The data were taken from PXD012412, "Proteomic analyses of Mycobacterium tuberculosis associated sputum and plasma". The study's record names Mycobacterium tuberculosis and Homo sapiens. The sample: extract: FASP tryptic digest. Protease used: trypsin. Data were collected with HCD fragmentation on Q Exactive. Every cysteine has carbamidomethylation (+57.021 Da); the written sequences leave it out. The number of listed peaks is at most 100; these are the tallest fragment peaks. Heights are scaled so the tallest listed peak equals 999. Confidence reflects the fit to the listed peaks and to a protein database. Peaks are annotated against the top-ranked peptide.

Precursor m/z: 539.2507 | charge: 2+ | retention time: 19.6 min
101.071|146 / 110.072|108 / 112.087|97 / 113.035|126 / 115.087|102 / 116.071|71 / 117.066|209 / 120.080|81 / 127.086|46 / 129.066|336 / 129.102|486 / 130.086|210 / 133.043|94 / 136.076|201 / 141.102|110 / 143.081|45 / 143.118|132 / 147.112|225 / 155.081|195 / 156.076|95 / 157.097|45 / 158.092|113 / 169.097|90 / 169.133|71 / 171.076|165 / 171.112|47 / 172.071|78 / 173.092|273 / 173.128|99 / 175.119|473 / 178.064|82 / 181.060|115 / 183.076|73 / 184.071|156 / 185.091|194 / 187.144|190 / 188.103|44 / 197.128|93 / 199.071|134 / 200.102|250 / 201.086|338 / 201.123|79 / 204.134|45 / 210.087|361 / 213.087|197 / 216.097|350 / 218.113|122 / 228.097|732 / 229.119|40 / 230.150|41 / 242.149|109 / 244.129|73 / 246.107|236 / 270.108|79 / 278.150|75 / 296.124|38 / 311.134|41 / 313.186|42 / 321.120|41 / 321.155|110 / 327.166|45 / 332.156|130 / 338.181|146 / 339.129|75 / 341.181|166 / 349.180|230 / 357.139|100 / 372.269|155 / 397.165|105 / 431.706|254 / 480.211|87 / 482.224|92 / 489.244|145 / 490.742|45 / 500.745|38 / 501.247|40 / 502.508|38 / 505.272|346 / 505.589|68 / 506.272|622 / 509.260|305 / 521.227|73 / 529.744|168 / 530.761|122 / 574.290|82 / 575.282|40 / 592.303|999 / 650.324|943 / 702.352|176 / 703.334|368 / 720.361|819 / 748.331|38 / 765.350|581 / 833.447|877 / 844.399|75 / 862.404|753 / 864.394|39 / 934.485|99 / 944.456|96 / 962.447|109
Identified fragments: Imm-R-17 = 112.09; Imm-Y = 136.08; y1-17 = 158.09; y1 = 175.12; a2 = 188.10; b2-17 = 199.07; b2 = 216.10; int PDG = 270.11; b3-17 = 296.12; y2-17 = 321.16; y2 = 338.18; int PDGS = 357.14; y8^2+ = 431.71; y9-17^2+ = 480.21; y4-17 = 489.24; y4 = 506.27; y6 = 650.32; y7-17 = 748.33; y7 = 765.35; y8-18 = 844.40; y8 = 862.40
Suggested sequence: TNPDGSPAYR (prob. 0.99)
Mods: none
Chemical formula: C45H68N14O17
Monoisotopic mass: 1076.4887 Da
Mass error: -1.7 ppm
Matched intensity: 29%
Backbone bonds with an ion: 6 of 9
From protein: Complement C3 (C3, P01024)
Precursor neutral mass: 1076.487 Da
Residues the ladder does not order: T1-N2, G5-S6, P7-A8